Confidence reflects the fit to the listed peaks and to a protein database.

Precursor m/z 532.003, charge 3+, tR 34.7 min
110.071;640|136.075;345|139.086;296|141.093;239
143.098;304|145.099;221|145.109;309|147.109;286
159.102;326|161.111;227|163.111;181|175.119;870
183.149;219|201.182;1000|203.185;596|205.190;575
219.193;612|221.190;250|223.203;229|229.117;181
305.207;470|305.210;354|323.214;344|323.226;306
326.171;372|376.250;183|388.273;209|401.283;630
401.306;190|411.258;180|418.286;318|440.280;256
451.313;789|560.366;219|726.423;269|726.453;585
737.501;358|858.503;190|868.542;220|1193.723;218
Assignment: (+304.21)-K(+304.21)MPLDILR - high, 95%
Modified residues: an iTRAQ 8-plex tag on the N-terminus and an iTRAQ 8-plex tag on K1; Elemental formula: C58[13C]14H128N18[15N]2O17S; Calculated mass: 1592.9897 Da; Share of listed intensity explained: 22%; Backbone bonds with an ion: 4 of 7; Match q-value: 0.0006; Species: Felis catus; Observed mass: 1592.987 Da; Stretches of unproven order: P3-D5
What each peak is: 175.119: y1, 401.283: y3, 726.453: y6, 737.501: b1, 868.542: b2, 1193.723: b5, 305.210: intact tag

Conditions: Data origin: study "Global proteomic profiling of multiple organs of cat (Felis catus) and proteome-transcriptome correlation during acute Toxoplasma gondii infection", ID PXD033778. Taxon: Felis catus. Enzyme: trypsin. The measurements were made on TripleTOF 5600.